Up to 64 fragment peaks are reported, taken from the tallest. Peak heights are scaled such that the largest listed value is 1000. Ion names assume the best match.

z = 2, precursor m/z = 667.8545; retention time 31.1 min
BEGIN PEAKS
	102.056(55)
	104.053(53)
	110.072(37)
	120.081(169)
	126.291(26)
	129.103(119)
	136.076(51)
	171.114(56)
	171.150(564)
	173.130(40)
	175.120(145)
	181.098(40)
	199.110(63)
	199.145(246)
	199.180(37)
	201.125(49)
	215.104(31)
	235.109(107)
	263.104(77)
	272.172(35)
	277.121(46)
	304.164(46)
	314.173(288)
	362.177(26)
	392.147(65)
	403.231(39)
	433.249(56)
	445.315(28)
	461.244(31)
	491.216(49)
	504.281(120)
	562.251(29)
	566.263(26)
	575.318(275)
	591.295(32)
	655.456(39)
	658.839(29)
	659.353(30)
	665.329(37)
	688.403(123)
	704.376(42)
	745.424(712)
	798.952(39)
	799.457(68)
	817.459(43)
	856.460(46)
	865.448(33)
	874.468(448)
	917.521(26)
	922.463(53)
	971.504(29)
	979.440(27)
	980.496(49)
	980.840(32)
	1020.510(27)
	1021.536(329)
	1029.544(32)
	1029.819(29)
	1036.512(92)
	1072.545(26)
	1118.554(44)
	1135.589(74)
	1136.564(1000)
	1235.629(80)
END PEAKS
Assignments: immonium E = 102.056, immonium F = 120.081, GL internal = 171.114, a2 = 171.150, TV-CO internal = 173.130, y1 = 175.120, b2 = 199.145, TV internal = 201.125, VD internal = 215.104, DF-CO internal = 235.109, DF internal = 263.104, FE internal = 277.121, y2 = 304.164, b3 = 314.173, DFE internal = 392.147, y3 = 403.231, a4 = 433.249, b4 = 461.244, VDFE internal = 491.216, y4 = 504.281, y5 = 575.318, y6 = 688.403, y7 = 745.424, y8-H2O = 856.460, y8 = 874.468, y9 = 1021.536, y10-H2O = 1118.554, y10 = 1136.564, y11 = 1235.629
Proposed sequence: VVDFEGLATVER 0.99
Chemical formula: C59H95N15O20; Monoisotopic mass: 1333.6878 Da; Mass error: +5.0 ppm; Backbone bonds with an ion: 11 of 11; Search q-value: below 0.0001; Order not fixed by the main ion series: none

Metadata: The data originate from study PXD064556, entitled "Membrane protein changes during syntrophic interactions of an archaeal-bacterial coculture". Species in the dataset: Nitratidesulfovibrio vulgaris str. Hildenborough and Methanococcus maripaludis S2. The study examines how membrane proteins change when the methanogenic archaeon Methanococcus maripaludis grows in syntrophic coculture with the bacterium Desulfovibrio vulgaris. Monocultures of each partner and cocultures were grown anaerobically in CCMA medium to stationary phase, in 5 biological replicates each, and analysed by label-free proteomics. Cleaved with trypsin. Fragment spectra were generated by HCD and measured on Orbitrap Exploris 480.